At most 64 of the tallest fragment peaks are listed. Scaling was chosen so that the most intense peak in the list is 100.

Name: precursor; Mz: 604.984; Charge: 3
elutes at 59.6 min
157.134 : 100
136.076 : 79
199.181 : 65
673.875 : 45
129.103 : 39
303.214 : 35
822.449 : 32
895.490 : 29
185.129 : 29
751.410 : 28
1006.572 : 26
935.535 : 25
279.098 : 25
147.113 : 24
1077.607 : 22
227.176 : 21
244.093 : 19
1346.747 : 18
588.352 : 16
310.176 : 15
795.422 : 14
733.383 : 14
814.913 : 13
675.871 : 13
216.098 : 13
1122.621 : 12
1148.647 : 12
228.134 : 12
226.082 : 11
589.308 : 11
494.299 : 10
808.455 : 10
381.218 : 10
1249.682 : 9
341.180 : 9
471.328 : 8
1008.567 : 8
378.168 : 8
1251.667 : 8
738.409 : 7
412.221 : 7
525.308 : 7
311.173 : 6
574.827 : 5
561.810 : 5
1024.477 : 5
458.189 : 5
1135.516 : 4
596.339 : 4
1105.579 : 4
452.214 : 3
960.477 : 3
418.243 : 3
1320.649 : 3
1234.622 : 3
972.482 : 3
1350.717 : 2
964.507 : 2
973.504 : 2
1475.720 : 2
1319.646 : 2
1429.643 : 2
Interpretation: ALYDVENLSAKDIAYK
Confidence: 0.99
PTMs: none
Calculated monoisotopic mass: 1811.9305 Da
Matched intensity: 45%
Backbone bonds with an ion: 12 of 15
From protein: ATP-dependent protease subunit ClpQ (PF3D7_1230400, Q8I5B6)
Protein positions: 171-186
Protein's organism: Plasmodium falciparum
Neutral mass: 1811.930 Da
Order taken from the database: A1-L2, A10-D12
Peak identities: y1-H2O 129.103, imm(Y) 136.076, y1 147.113, a2 157.134, b2 185.129, y2 310.176, internal-YDV 378.168, y3 381.218, internal-DVEN 458.189, y4 494.299, y10²⁺ 561.810, y12²⁺ 675.871, y13²⁺ 733.383, y7 808.455, y14²⁺ 814.913, y8 895.490, y9 1008.567, y10-NH3 1105.579, y10 1122.621, y11-NH3 1234.622, y11 1251.667, b12 1319.646, y12 1350.717

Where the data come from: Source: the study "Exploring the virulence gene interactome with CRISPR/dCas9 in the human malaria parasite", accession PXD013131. Material from Plasmodium falciparum 3D7 was analysed. The study identifies proteins associated with var virulence gene regulatory elements in Plasmodium falciparum by targeting a tagged, catalytically inactive Cas9 to var promoters or introns, cross-linking, and immunoprecipitating chromatin for label-free proteomics. A non-targeted dCas9 strain served as background control, with replicate immunoprecipitations per strain. Conditions of this sample: strain: 3D7. Proteins were subjected to digestion with trypsin. Instrument used: Q Exactive HF-X. Fragmentation used: HCD.